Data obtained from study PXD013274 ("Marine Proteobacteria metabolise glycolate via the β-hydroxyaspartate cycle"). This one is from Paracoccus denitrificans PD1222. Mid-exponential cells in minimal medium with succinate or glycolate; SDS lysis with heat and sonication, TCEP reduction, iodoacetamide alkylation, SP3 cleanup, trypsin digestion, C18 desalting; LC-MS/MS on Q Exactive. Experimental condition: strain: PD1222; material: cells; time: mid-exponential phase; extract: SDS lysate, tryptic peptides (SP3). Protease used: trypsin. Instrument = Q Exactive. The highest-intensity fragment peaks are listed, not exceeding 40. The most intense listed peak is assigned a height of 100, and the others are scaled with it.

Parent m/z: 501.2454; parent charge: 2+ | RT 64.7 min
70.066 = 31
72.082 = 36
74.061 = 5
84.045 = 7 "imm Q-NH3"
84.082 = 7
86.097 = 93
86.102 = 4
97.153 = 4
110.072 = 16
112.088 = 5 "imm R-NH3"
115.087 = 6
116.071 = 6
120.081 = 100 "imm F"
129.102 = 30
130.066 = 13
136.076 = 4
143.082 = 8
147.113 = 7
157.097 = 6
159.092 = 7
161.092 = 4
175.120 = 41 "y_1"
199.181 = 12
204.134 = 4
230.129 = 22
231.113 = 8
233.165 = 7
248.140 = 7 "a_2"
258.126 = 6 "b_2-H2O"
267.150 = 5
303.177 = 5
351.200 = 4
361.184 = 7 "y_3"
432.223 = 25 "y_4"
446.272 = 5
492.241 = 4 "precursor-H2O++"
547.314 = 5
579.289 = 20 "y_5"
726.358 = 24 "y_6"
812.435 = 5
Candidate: QFFFAADR
Probability: 99%
Modifications: none | Explained intensity: 40% | Bond coverage: 5 of 7 | Organism: Paracoccus denitrificans | Measured neutral mass: 1000.476 Da